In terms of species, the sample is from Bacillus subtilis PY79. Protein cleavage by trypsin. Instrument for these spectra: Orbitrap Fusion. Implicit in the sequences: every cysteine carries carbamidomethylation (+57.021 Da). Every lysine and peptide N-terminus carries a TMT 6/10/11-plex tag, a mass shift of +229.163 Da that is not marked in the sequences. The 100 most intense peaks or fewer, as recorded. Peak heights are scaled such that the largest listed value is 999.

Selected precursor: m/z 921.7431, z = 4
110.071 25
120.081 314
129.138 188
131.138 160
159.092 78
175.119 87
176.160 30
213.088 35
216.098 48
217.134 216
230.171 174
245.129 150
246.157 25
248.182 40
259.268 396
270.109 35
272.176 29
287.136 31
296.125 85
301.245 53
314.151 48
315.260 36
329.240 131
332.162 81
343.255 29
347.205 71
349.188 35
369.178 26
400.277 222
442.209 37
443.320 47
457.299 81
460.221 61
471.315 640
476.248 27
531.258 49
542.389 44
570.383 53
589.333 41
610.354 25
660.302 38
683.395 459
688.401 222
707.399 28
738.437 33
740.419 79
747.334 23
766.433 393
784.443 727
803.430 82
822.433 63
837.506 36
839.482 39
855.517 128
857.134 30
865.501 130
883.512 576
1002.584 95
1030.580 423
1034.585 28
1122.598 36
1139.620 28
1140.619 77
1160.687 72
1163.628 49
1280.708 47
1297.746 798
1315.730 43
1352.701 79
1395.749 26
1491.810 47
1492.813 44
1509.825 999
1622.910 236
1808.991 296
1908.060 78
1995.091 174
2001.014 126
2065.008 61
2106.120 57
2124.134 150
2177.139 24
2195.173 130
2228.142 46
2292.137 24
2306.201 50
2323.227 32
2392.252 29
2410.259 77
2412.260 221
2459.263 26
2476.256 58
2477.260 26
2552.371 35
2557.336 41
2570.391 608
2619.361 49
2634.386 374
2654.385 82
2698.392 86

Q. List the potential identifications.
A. VAAPDTVFPFSQAESVWLPN[+0.9840]HKDVLETAR
Confidence: 99%

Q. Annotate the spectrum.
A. y1 175.119 | y2 246.157 | y3 347.205 | y4 476.248 | y5 589.333 | y6 688.401 | y7 803.430 | y8 1160.687 | y9 1297.746 | y11 1509.825 | y12 1622.910 | y13 1808.991 | y14 1908.060 | y15 1995.091 | y16 2124.134 | y17 2195.173 | y18 2323.227 | y19 2410.259 | y20 2557.336 | y21 2654.385 | b1 329.240 | b2 400.277 | b3 471.315 | b5 683.395 | b6 784.443 | b7 883.512 | b8 1030.580 | y10-17 1395.749 | y11-18 1491.810 | y16-18 2106.120 | y18-17 2306.201 | y19-18 2392.252 | b6-18 766.433 | b7-18 865.501 | a1 301.245 | a3 443.320 | a7 855.517 | a8 1002.584 | internal PD 213.088 | internal SQ 216.098 | internal FP-28 217.134 | internal FP 245.129 | internal SQA 287.136 | internal PFS-18 314.151 | internal PFS 332.162 | internal PFSQ 460.221 | internal PFSQA 531.258 | internal N[+0.9840]HK 610.354 | internal PFSQAE 660.302 | internal PN[+0.9840]HKD 822.433 | H immonium 110.071 | F immonium 120.081 | W immonium 159.092 | intact tag 230.171 | reporter 129.138 | reporter 131.138 | y11-18+i 1492.813

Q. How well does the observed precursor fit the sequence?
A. With a calculated m/z of 921.7423, the error comes to +0.9 ppm.

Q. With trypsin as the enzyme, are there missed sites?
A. 1, located after K22.